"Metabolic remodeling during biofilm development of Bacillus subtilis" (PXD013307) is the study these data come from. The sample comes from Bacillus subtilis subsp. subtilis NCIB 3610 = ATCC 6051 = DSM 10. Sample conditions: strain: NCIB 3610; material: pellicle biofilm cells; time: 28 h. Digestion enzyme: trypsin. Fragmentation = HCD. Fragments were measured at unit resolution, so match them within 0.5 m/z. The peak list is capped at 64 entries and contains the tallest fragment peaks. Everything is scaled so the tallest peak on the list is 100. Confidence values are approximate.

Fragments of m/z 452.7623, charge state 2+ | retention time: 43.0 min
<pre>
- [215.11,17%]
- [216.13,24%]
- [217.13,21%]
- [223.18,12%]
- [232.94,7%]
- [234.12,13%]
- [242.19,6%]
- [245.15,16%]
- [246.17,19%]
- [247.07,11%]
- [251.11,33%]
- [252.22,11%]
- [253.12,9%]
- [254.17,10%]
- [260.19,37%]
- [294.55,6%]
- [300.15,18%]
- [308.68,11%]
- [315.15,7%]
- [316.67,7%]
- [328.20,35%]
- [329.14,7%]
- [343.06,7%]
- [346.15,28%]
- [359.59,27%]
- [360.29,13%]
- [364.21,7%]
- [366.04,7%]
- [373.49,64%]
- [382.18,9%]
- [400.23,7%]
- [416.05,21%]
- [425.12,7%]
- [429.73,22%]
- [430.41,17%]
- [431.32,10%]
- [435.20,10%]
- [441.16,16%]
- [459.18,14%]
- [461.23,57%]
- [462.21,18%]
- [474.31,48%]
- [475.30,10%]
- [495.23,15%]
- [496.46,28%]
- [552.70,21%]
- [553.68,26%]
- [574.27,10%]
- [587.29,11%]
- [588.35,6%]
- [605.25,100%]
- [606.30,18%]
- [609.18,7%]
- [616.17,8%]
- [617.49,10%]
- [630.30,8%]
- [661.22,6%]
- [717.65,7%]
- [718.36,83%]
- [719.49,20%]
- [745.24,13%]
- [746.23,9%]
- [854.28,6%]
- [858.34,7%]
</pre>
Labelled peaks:
ion	m/z
y2-18	242.19
y2	260.19
b3	300.15
y4	474.31
y4 isotope	475.30
y5	605.25
y5 isotope	606.30
y6	718.36
y6 isotope	719.49
First choice: DALMTIIK 0.99
Error: +0.1 ppm
Explained intensity: 29%
Backbone bonds with an ion: 4 of 7
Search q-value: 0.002
Taxon: Bacillus subtilis
Precursor neutral mass: 903.510 Da
Residues whose order the peaks leave open: D1-A2, T5-I6, I7-K8